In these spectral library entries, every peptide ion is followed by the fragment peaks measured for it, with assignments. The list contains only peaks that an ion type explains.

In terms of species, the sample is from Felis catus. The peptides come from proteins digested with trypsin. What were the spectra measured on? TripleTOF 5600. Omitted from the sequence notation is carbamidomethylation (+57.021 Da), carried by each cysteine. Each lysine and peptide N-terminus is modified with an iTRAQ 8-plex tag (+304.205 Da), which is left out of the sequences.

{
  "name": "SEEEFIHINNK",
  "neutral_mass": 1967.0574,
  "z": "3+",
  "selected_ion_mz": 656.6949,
  "mzs": [110.072, 305.209, 392.238, 451.319, 565.356, 650.323, 662.383, 679.412, 779.387, 792.495, 926.435, 1039.516, 1176.580, 1968.047],
  "intensities": [78, 45, 10, 66, 14, 19, 12, 32, 62, 24, 100, 33, 13, 15],
  "assignment": ["imm H", "cleaved tag", "b1", "y1", "y2", "b3", "y3-NH3", "y3", "b4", "y4", "b5", "b6", "b7", "prec"]
}
Match confidence: very high, 99%

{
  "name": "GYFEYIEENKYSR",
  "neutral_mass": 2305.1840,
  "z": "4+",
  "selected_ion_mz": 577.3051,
  "mzs": [102.056, 136.076, 175.119, 262.152, 362.234, 425.215, 497.303, 525.301, 644.360, 671.871, 672.357, 753.399, 801.417, 964.478, 1100.602, 1229.636],
  "intensities": [11, 100, 36, 10, 73, 8, 45, 61, 11, 13, 33, 13, 16, 12, 13, 18],
  "assignment": ["imm E", "imm Y", "y1", "y2", "b1", "y3", "a2", "b2", "a3", "y8++", "b3", "y9++", "b4", "b5", "y6", "y7"]
}
Match confidence: very high, 99%

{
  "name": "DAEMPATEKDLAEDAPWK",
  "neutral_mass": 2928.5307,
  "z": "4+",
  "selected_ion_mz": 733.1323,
  "mzs": [104.055, 159.093, 229.120, 256.146, 284.140, 305.212, 420.237, 451.317, 463.280, 491.279, 592.328, 620.319, 637.396, 723.363, 751.359, 919.452, 946.517, 1696.863, 2125.072],
  "intensities": [5, 7, 5, 12, 8, 18, 42, 71, 4, 20, 10, 100, 47, 9, 67, 11, 12, 18, 8],
  "assignment": ["imm M", "imm W", "int. DL", "int. PW-CO", "int. PW", "cleaved tag", "b1", "y1", "a2", "b2", "a3", "b3", "y2", "a4", "b4", "b6", "y11-H2O++", "b10", "b14"]
}
Match confidence: high, 90%

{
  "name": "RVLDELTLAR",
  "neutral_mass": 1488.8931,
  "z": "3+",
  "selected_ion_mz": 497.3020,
  "mzs": [112.089, 158.094, 175.120, 229.130, 246.157, 305.217, 359.241, 460.290, 461.315, 557.331, 573.378, 702.419, 788.496, 817.447, 917.533, 1030.625, 1131.681],
  "intensities": [19, 28, 100, 33, 11, 29, 19, 44, 26, 21, 28, 53, 81, 22, 42, 13, 20],
  "assignment": ["imm R-NH3", "y1-NH3", "y1", "y2-NH3", "y2", "cleaved tag", "y3", "y4", "b1", "b7-H2O++", "y5", "y6", "b4", "y7", "b5", "b6", "b7"]
}
Match confidence: very high, 99%